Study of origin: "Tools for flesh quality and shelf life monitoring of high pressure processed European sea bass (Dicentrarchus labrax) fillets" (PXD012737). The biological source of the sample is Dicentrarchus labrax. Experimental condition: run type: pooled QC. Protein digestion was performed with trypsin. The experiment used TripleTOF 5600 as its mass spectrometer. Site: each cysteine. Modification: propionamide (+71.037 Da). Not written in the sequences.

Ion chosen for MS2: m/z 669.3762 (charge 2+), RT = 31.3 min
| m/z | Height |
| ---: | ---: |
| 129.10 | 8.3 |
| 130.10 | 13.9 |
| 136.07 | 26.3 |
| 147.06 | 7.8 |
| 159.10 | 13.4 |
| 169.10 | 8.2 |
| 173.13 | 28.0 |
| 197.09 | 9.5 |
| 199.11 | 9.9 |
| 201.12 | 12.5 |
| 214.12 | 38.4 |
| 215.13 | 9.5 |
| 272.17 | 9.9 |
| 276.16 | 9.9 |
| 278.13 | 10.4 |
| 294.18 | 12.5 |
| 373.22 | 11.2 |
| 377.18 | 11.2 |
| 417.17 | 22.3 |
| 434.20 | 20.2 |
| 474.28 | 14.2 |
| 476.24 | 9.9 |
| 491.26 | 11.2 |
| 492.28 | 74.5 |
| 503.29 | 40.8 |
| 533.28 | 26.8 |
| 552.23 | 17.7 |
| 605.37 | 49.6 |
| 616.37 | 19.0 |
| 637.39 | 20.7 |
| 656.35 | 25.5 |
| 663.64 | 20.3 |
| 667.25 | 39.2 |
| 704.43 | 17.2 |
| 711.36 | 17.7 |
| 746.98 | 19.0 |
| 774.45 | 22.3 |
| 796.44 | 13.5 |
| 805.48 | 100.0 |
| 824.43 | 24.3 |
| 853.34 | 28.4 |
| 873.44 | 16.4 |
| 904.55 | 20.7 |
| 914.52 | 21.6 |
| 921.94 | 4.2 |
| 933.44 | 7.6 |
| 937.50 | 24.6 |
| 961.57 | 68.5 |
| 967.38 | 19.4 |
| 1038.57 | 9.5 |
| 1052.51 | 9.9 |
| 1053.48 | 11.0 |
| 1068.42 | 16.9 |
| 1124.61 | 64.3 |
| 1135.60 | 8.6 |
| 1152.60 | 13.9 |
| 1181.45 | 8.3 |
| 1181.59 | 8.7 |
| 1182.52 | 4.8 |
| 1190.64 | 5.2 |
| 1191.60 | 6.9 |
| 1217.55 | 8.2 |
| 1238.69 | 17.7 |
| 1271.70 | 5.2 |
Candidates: {"VNYGVTVLPTFK": "99%"}
PTMs: none; Formula: C64H100N14O17; Calculated mass: 1336.7391 Da; Precursor mass error: -0.9 ppm; Share of listed intensity explained: 43%; Cleavages seen: 9 of 11; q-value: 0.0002
What each peak is: 129.10 y1-H2O, 136.07 immonium Y, 197.09 b2-NH3, 201.12 VT internal, 214.12 b2, 294.18 y2, 377.18 b3, 417.17 b4-NH3, 434.20 b4, 474.28 y4-H2O, 492.28 y4, 533.28 b5, 605.37 y5, 704.43 y6, 805.48 y7, 904.55 y8, 961.57 y9, 1238.69 y11